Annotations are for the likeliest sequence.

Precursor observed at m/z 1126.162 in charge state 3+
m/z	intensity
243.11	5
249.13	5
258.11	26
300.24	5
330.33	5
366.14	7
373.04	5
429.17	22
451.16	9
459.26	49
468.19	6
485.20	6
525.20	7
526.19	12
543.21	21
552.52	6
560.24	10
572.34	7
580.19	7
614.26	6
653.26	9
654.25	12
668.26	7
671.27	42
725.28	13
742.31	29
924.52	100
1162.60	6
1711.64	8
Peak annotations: y4 459.26, y5 572.34, y9 924.52, b2 258.11, b4 429.17, b5 543.21, b6 671.27, b7 742.31, b5-18 525.20, b5-17 526.19, b6-18 653.26, b6-17 654.25, b7-17 725.28, int NQ 243.11
ID: (+57.02)-AEGNNQAPGEEEEEEEEATNTHPPASLPSQK
Confidence: 35%

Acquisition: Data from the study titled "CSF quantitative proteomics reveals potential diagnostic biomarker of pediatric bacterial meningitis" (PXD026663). The sample was obtained from Homo sapiens. Digestion protease: trypsin. The measurements were made on Q Exactive. The software merged each recognised isotope cluster into one peak at charge 1.